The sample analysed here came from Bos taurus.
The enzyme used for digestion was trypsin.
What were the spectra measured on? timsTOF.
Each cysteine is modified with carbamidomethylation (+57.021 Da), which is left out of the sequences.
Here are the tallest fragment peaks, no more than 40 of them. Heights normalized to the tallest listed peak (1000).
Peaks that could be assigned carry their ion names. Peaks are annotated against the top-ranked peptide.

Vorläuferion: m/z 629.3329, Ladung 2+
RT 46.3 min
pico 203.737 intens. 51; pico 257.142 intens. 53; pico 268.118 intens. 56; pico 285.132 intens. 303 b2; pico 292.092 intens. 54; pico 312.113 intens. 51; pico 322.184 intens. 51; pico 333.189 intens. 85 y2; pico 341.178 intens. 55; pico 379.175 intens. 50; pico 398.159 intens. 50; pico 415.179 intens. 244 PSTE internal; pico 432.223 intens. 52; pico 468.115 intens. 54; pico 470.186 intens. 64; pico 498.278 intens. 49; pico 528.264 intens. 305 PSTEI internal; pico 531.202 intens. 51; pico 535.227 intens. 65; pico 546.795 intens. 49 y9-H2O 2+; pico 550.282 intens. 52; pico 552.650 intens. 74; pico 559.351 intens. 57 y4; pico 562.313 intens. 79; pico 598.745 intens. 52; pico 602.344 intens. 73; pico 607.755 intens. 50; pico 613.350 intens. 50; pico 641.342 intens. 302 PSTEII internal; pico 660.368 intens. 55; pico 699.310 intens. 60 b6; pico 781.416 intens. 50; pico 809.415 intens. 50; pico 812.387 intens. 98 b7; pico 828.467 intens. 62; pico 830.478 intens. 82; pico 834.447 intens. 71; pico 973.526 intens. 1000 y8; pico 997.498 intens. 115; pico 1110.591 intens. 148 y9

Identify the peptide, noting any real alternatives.
FHPSTEIIWK, 99%